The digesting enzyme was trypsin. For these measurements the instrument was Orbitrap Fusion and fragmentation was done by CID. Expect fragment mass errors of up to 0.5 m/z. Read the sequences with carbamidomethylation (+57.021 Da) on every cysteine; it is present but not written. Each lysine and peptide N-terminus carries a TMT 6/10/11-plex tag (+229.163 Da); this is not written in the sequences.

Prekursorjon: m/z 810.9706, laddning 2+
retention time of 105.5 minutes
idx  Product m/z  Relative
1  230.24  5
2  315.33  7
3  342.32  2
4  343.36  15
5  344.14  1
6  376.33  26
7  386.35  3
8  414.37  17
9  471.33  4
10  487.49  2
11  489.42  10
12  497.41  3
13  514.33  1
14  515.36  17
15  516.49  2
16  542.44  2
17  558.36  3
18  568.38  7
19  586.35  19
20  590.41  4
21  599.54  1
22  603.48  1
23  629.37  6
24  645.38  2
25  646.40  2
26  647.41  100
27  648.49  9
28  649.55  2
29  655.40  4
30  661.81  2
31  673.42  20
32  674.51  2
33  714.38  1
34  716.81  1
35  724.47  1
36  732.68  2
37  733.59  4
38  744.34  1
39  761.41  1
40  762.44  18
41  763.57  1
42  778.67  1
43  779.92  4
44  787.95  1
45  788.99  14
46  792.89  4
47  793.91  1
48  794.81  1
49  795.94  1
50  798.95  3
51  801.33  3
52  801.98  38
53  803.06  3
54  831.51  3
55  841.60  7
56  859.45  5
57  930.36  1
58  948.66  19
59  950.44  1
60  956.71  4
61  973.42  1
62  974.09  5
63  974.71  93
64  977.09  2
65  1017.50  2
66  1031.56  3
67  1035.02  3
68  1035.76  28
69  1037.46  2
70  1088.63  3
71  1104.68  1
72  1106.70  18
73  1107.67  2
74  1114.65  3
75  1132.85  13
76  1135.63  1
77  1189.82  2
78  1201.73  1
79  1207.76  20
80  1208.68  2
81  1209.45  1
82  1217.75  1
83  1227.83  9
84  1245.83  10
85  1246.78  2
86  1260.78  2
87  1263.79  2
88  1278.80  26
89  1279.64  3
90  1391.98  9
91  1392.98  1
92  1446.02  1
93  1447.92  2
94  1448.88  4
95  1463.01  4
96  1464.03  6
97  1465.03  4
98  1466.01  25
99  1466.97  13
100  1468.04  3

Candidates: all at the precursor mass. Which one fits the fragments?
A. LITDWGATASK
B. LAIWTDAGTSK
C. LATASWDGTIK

C (LATASWDGTIK).

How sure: 0.99
Annotation:
a1+	315.33
b1+	343.36
y1+	376.33
a2+	386.35
b2+	414.37
y2+	489.42
b3-H2O+	497.41
b3+	515.36
b3+ M+1	516.49
a4+	558.36
b4-H2O+	568.38
b4+	586.35
y3+	590.41
y4-H2O+	629.37
y4+	647.41
y4+ M+1	648.49
b5-H2O+	655.40
b5+	673.42
b5+ M+1	674.51
y5+	762.44
y5+ M+1	763.57
precursor-H2O++	801.98
a6+	831.51
b6-H2O+	841.60
b6+	859.45
y6+	948.66
b7-H2O+	956.71
b7+	974.71
y7-H2O+	1017.50
b8+	1031.56
y7+	1035.76
y8-H2O+	1088.63
y8+	1106.70
y8+ M+1	1107.67
b9-H2O+	1114.65
b9+	1132.85
y9+	1207.76
y9+ M+1	1208.68
b10-H2O+	1227.83
b10+	1245.83
b10+ M+1	1246.78
y10+	1278.80
y10+ M+1	1279.64